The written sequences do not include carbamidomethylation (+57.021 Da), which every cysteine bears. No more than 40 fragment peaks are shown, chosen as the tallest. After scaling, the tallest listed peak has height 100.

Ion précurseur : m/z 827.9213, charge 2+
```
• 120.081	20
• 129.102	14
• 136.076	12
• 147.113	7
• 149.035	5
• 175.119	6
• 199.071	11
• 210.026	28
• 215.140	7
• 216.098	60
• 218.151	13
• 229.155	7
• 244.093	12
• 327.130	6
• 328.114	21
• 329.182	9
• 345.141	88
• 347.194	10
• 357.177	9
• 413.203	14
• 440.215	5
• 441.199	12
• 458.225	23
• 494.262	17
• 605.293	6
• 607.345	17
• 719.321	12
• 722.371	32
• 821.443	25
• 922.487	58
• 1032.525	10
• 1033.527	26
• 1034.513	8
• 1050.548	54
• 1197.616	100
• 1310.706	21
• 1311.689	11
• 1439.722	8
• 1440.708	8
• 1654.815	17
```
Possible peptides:
* TNELFQTVDLFEAK	99%
Modifications: none; Theoretical neutral mass: 1653.8250 Da; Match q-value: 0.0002; Protein match: Calponin domain containing protein (ACA1_320540, L8GTR4); Position in protein: 157-170; Species: Acanthamoeba castellanii
What each peak is: 147.11 y1, 218.15 y2, 347.19 y3, 494.26 y4, 607.35 y5, 722.37 y6, 821.44 y7, 922.49 y8, 1050.55 y9, 1197.62 y10, 1310.71 y11, 216.10 b2, 345.14 b3, 458.23 b4, 605.29 b5, 129.10 y1-H2O, 329.18 y3-H2O, 1032.53 y9-H2O, 1033.53 y9-NH3, 199.07 b2-NH3, 327.13 b3-H2O, 328.11 b3-NH3, 440.22 b4-H2O, 441.20 b4-NH3, 244.09 internal NE, 357.18 internal NEL, 120.08 imm. F

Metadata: The sample analysed here came from Acanthamoeba castellanii str. Neff. Sample details: strain: Neff; material: purified mature cyst walls. The protease here was trypsin.